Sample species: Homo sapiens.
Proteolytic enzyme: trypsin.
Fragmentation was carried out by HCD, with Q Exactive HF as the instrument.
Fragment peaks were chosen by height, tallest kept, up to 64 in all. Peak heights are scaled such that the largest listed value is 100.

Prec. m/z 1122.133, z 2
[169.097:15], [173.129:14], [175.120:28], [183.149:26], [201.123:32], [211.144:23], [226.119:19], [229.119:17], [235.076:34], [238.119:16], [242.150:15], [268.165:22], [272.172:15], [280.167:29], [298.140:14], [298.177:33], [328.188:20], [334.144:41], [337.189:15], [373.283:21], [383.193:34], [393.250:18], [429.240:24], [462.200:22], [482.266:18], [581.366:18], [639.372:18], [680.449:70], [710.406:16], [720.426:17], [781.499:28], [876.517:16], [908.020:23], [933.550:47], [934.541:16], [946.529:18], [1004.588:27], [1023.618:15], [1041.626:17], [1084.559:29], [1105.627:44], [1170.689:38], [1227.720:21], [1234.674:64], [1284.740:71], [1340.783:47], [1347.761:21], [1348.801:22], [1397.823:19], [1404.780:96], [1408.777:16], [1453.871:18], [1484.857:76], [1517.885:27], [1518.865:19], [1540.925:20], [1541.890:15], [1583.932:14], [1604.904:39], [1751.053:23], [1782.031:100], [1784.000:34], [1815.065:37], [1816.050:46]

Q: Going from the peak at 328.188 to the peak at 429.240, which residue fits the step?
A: gap=101.052; residue=threonine (T); residue mass=101.048

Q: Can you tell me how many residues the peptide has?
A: Residue count: 22.

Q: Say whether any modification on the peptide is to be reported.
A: Yes, oxidation on M17.

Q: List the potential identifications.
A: LDVTPLSLGIETAGGVM[Oxidation]TVLIK
Conf.: confident

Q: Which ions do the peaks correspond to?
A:
ion	m/z
y3 +LIK	373.28
y6 +M[Oxidation]TV	720.43
y8 +GV	876.52
y9 +G	933.55
y10 +A	1004.59
y11 +T	1105.63
y12 +E	1234.67
y13 +I	1347.76
y14 +G	1404.78
y15 +L	1517.89
y16 +S	1604.90
y18 +PL	1815.07
y18²⁺	908.02
b2 +LD	229.12
b3 +V	328.19
b4 +T	429.24
b6 +PL	639.37
y14-CH4SO	1340.78
y15-CH4SO	1453.87
a2	201.12
internal-VTP-H2O	280.17
internal-VTP	298.18
internal-PLSLGI	581.37

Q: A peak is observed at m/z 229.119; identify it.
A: Peak at m/z 229.119, assigned b2: the first 2 residues (LD), charge 1+.